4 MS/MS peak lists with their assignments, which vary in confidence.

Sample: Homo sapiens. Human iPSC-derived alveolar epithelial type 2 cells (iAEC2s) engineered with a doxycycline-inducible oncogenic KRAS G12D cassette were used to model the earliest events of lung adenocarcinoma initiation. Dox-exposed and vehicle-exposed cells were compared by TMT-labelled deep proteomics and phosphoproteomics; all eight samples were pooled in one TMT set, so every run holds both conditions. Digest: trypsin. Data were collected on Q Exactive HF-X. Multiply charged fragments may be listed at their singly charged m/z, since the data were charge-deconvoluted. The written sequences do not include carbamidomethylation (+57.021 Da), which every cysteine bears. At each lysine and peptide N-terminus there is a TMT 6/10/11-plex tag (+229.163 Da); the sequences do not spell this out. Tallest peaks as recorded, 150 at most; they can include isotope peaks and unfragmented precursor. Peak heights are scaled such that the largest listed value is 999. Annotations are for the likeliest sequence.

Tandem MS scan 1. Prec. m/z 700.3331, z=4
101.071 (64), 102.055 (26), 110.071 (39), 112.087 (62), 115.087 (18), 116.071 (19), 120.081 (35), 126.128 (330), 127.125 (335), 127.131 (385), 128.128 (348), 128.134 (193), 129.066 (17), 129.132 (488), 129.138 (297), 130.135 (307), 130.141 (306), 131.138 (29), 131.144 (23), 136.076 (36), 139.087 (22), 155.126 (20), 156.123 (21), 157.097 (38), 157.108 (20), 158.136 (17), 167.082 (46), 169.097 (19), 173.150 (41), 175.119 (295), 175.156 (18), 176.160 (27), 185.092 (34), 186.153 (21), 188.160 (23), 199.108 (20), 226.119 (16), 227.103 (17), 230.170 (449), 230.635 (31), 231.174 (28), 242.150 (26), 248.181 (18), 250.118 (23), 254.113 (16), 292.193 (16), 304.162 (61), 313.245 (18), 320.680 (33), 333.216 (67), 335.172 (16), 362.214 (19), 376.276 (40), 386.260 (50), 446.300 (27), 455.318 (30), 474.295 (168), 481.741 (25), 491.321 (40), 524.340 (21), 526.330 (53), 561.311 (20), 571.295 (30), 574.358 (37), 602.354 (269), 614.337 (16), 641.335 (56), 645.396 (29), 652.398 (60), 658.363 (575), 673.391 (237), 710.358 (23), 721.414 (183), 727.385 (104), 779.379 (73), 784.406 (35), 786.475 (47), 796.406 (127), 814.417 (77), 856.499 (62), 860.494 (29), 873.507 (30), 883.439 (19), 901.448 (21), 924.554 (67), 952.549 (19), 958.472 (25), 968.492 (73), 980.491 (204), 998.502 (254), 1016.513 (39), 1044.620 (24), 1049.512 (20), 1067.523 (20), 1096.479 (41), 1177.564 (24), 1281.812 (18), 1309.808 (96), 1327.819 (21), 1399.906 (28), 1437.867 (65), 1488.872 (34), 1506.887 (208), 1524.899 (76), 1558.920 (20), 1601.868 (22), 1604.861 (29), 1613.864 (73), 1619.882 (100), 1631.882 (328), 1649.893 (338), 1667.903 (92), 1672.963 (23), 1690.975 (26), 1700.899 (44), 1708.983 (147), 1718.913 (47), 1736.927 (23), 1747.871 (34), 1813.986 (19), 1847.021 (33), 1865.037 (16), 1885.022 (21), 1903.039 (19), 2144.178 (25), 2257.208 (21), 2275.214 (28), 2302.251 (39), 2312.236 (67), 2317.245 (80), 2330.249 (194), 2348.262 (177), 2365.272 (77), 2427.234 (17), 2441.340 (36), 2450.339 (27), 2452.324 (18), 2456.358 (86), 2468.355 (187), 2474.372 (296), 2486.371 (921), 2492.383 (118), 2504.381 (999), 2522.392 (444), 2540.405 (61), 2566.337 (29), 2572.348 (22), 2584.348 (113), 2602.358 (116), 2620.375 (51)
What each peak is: immonium Q 101.071 | immonium E 102.055 | immonium R-NH3 112.087 | tag reporter 126.128 | tag reporter 127.125 | tag reporter 127.131 | tag reporter 128.128 | tag reporter 128.134 | tag reporter 129.132 | tag reporter 129.138 | tag reporter 130.135 | tag reporter 130.141 | tag reporter 131.138 | tag reporter 131.144 | y1-H2O 157.108 | y1 175.119 | cleaved tag 230.170 | y3^2 230.635 | cleaved tag+i 231.174 | y2 304.162 | y5-H2O^2 320.680 | a1 333.216 | a2 446.300 | b2 474.295 | y4 561.311 | a3 574.358 | b3 602.354 | y5-NH3 641.335 | a4 645.396 | y5 658.363 | b4 673.391 | y6-H3PO4 727.385 | b5 786.475 | y7-H3PO4 814.417 | y8-H3PO4 901.448 | b7-H3PO4 952.549 | y9-H3PO4 998.502 | y9 1096.479 | b8-H3PO4 1309.808 | b9-H3PO4 1437.867 | b10-H3PO4 1604.861 | y13-H3PO4 1747.871
Putative peptide: MLQAIS(ph)PKQS(ph)PSSS(ph)PTRER
Certainty: very likely
Molecular formula: C103[13C]8H193N30[15N]2O43P3S
Monoisotopic mass: 2797.3042 Da

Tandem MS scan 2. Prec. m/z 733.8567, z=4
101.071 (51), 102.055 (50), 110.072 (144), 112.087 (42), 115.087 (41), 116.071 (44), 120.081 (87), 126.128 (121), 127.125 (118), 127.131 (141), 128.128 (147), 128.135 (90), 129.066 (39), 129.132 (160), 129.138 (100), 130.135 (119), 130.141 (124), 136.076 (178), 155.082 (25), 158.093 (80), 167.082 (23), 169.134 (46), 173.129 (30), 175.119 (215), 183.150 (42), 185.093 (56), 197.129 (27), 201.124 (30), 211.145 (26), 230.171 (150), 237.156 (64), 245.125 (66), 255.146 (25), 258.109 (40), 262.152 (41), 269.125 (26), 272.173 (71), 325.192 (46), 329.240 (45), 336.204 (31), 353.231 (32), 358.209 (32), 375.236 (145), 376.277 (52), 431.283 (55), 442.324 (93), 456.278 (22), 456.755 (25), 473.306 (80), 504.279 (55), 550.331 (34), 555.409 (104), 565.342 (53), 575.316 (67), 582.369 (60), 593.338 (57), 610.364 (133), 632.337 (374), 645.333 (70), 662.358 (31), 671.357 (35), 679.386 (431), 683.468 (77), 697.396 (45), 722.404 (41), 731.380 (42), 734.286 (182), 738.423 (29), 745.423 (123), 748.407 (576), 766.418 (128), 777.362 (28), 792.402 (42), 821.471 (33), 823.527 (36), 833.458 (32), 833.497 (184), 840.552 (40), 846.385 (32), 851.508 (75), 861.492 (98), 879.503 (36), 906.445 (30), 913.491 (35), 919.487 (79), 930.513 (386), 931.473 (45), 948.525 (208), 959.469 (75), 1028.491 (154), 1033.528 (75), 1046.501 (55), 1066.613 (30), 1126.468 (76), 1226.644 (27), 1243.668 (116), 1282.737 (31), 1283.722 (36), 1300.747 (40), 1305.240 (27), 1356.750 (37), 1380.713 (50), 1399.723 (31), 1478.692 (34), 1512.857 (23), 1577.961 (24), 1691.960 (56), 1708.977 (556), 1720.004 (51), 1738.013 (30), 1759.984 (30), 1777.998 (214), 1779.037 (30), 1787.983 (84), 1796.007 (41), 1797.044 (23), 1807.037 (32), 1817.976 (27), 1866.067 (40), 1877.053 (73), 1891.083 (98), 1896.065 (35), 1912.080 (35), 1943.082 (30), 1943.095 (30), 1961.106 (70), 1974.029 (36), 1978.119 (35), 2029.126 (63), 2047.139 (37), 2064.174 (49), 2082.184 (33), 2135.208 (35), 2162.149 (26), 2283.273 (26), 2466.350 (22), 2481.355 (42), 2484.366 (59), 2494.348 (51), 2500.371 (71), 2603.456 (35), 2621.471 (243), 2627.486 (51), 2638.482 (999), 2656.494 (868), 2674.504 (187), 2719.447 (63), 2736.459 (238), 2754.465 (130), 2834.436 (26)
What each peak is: immonium E 102.055 | immonium H 110.072 | immonium R-NH3 112.087 | tag reporter 126.128 | tag reporter 127.125 | tag reporter 127.131 | tag reporter 128.128 | tag reporter 128.135 | tag reporter 129.132 | tag reporter 129.138 | tag reporter 130.135 | tag reporter 130.141 | y1-NH3 158.093 | y1 175.119 | cleaved tag 230.171 | b2^2 237.156 | y2-NH3 245.125 | internal-GAE 258.109 | y2 262.152 | internal-PVR 353.231 | y3-NH3 358.209 | y3 375.236 | b2-NH3 456.278 | b2 473.306 | y4 504.279 | y5 575.316 | a3 582.369 | b3-NH3 593.338 | b3 610.364 | y6 632.337 | b4-H3PO4 679.386 | y7 745.423 | b4 777.362 | b5-H3PO4 846.385 | y9 919.487 | b6-H3PO4 959.469 | y10 1033.528 | b7-H3PO4 1126.468 | y12-NH3 1226.644 | y12 1243.668 | y13 1356.750 | b10-H3PO4 1478.692 | y14 1512.857 | y16-NH3 1691.960 | y16 1708.977 | y17-H3PO4 1777.998 | y18-H3PO4 1891.083
Putative peptide: SRHS(ph)S(ph)IS(ph)PVRLPLNSSLGAELSR
Certainty: long shot

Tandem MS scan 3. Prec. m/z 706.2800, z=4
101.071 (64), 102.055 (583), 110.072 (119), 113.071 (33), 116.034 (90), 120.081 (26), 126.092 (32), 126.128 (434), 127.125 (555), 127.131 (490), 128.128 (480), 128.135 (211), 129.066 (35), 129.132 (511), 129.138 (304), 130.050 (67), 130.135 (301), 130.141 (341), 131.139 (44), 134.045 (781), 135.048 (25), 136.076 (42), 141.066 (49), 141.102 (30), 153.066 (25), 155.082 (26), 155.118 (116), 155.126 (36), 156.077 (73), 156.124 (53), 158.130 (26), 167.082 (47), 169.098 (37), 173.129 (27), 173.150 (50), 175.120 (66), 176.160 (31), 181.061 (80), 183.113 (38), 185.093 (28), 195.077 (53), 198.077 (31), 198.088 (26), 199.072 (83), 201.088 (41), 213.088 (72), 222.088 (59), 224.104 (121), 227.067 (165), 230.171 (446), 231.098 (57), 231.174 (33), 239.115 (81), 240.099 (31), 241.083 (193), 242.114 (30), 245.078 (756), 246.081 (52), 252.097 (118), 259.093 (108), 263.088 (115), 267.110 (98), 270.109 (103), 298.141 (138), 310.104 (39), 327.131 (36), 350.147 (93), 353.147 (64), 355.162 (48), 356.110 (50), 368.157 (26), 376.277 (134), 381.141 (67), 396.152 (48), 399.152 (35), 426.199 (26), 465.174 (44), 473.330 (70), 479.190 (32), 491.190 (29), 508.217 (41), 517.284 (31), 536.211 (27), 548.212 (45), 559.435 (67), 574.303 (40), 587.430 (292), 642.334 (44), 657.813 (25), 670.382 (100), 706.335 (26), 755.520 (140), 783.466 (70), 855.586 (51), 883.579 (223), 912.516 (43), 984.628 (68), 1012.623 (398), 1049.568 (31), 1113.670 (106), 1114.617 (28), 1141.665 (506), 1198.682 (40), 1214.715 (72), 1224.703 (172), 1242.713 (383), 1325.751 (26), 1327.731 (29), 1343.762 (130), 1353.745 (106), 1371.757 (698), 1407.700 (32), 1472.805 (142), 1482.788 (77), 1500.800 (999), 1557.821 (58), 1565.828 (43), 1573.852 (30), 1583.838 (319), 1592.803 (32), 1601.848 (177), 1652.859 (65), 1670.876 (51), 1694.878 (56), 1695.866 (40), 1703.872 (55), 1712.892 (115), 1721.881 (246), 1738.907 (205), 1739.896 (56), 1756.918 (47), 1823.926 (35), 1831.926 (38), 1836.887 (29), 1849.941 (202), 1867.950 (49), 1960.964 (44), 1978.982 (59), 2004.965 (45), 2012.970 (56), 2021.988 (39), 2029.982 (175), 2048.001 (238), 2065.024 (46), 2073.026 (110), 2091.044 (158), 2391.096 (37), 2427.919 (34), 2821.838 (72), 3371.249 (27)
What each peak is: immonium Q 101.071 | immonium E 102.055 | y1-H2O 116.034 | tag reporter 126.128 | tag reporter 127.125 | tag reporter 127.131 | tag reporter 128.128 | tag reporter 128.135 | tag reporter 129.132 | tag reporter 129.138 | tag reporter 130.135 | tag reporter 130.141 | tag reporter 131.139 | y1 134.045 | y1+i 135.048 | internal-PA-CO 141.102 | internal-PA 169.098 | internal-AE 201.088 | internal-ET-H2O 213.088 | cleaved tag 230.171 | internal-ET 231.098 | cleaved tag+i 231.174 | internal-EE-H2O 241.083 | y2-H2O 245.078 | y2-H2O+i 246.081 | internal-EE 259.093 | y2 263.088 | internal-PAQE 426.199 | a1 559.435 | b1 587.430 | b3 755.520 | a4 855.586 | b4 883.579 | a5 984.628 | b5 1012.623 | a6 1113.670 | b6 1141.665 | a7 1214.715 | b7-H2O 1224.703 | b7 1242.713 | a8 1343.762 | b8-H2O 1353.745 | b8 1371.757 | a9 1472.805 | b9-H2O 1482.788 | b9 1500.800 | a10 1573.852 | b10-H2O 1583.838 | b10 1601.848 | b11-H3PO4 1670.876
Putative peptide: KPAQEETEETS(ph)S(ph)QES(ph)AEED
Certainty: very likely
Molecular formula: C99[13C]8H173N24[15N]2O56P3
Monoisotopic mass: 2821.0911 Da

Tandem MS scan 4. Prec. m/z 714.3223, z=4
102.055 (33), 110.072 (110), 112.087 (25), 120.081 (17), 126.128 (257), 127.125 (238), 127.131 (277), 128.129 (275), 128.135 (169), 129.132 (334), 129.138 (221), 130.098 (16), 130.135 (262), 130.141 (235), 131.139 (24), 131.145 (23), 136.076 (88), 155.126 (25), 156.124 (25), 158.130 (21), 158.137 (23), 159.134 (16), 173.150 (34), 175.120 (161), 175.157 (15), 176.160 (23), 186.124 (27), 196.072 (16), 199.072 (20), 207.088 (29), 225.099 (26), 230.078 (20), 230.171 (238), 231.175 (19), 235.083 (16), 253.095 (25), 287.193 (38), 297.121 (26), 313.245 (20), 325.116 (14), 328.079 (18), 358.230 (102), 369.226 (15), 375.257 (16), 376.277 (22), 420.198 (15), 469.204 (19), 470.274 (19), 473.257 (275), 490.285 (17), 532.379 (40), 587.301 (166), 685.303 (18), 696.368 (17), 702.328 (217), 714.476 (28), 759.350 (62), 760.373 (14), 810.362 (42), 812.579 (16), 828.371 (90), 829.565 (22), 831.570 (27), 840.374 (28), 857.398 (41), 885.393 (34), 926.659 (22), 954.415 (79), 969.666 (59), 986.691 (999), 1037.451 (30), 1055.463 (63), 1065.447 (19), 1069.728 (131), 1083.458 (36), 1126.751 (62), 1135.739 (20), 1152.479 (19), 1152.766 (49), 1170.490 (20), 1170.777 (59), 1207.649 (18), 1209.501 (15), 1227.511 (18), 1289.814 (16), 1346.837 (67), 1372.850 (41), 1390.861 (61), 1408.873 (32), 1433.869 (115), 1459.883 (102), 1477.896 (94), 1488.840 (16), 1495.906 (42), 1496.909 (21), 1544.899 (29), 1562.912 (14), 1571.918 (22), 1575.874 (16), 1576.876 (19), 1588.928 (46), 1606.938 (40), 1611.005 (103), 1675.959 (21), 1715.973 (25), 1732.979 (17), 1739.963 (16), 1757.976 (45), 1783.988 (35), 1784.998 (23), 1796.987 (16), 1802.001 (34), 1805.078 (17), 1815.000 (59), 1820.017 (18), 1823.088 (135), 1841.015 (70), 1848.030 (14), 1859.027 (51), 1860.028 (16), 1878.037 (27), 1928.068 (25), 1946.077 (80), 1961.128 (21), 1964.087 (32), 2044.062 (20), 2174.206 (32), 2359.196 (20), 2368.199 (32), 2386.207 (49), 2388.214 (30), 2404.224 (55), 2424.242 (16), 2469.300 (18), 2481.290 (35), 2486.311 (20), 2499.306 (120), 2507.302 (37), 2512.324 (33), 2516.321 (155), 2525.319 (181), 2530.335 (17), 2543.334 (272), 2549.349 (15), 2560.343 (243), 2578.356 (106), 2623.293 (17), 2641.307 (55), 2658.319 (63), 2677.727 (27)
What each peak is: immonium E 102.055 | immonium R-NH3 112.087 | tag reporter 126.128 | tag reporter 127.125 | tag reporter 127.131 | tag reporter 128.129 | tag reporter 128.135 | tag reporter 129.132 | tag reporter 129.138 | tag reporter 130.135 | tag reporter 130.141 | tag reporter 131.139 | tag reporter 131.145 | immonium Y 136.076 | y1 175.120 | cleaved tag 230.171 | cleaved tag+i 231.175 | b1 287.193 | b2 358.230 | b3 473.257 | y2 532.379 | b4 587.301 | b5-NH3 685.303 | b5 702.328 | b6 759.350 | internal-PKK 812.579 | b7-H3PO4 828.371 | b8-H3PO4 885.393 | y4-NH3 969.666 | y4 986.691 | y5-H3PO4 1069.728 | y6-H3PO4 1170.777 | y8-H3PO4 1390.861 | y9-H3PO4 1477.896 | y8 1488.840 | y9 1575.874 | y9+i 1576.876 | y10-H3PO4 1606.938
Putative peptide: GADNDGS(ph)GS(ph)ESGYTT(ph)PKKR
Certainty: very likely
Molecular formula: C101[13C]12H186N28[15N]3O48P3
Monoisotopic mass: 2853.2593 Da